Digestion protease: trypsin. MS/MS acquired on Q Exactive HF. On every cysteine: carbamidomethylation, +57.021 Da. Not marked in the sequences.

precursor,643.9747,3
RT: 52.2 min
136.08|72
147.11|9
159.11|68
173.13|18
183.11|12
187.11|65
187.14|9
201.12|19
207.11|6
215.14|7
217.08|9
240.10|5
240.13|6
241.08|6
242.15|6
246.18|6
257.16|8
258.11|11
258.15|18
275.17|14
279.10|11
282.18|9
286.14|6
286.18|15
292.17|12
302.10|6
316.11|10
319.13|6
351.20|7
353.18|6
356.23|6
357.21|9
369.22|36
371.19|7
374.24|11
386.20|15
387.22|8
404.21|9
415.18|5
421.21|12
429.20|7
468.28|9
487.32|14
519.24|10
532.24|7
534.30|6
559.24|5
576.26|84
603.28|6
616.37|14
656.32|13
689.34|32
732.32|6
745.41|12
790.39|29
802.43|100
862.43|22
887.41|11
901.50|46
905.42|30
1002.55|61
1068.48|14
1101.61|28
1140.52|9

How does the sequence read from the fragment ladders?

The neutral mass calculated from the precursor m/z 643.9747 and charge 3+ is 1928.902 Da.

Series: y; read from: C-terminus; start: water plus a proton (19.018):
y1 147.11: +128.09 = K
y2 275.17: +128.06 = Q
y3 404.21: +129.04 = E
y4 519.24: +115.03 = D
y5 576.26: +57.02 = G
y6 689.34: +113.08 = L/I
y7 790.39: +101.05 = T
y8 905.42: +115.03 = D
y9 1068.48: +163.06 = Y
Gap from the last y ion to MH+: 861.43 = an unresolved gap

Beginning at a proton (1.007), read the b ions from the N-terminus:
b2 292.17: +291.16 = a mass that would fit K + Y
b3 421.21: +129.04 = E
b4 534.30: +113.09 = L/I
b? 862.43: +328.13 = an unresolved gap
b? 1140.52: +278.09 = a mass that would fit D + Y, or F + M, or M + M(+15.99)

These steps get as far as (291.16 Da)EL(328.13 Da)YDTLGDEQK, leaving the gaps open. L stands for leucine or isoleucine, which have the same mass.

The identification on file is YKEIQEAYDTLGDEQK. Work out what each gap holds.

291.16: YK, 291.158 by calculation
328.13: QEA, 328.138 by calculation
The whole peptide comes to 1928.900 Da, against 1928.902 measured.

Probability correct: 0.99
Fragment ions: 576.26 [y(5)] | 136.08 [immonium Y] | 689.34 [y(6)] | 905.42 [y(8)] | 790.39 [y(7)] | 862.43 [b(7)] | 258.15 [y(2)-NH3] | 386.20 [y(3)-H2O] | 1068.48 [y(9)] | 275.17 [y(2)] | 292.17 [b(2)] | 421.21 [b(3)] | 887.41 [y(8)-H2O] | 519.24 [y(4)] | 147.11 [y(1)] | 1140.52 [b(9)] | 404.21 [y(3)] | 257.16 [y(2)-H2O] | 371.19 [int. EIQ] | 302.10 [int. GDE] | 286.14 [int. LGD] | 353.18 [int. EIQ-H2O] | 534.30 [b(4)] | 559.24 [y(5)-NH3] | 415.18 [int. LGDE]
Further peaks fit a co-eluting peptide: SVVTVGEEIQVK [z=2] - 187.11 [b(2)] | 246.18 [y(2)] | 286.18 [b(3)] | 374.24 [y(3)] | 387.22 [b(4)] | 487.32 [y(4)] | 616.37 [y(5)] | 745.41 [y(6)] | 802.43 [y(7)] | 901.50 [y(8)] | 1002.55 [y(9)] | 1101.61 [y(10)]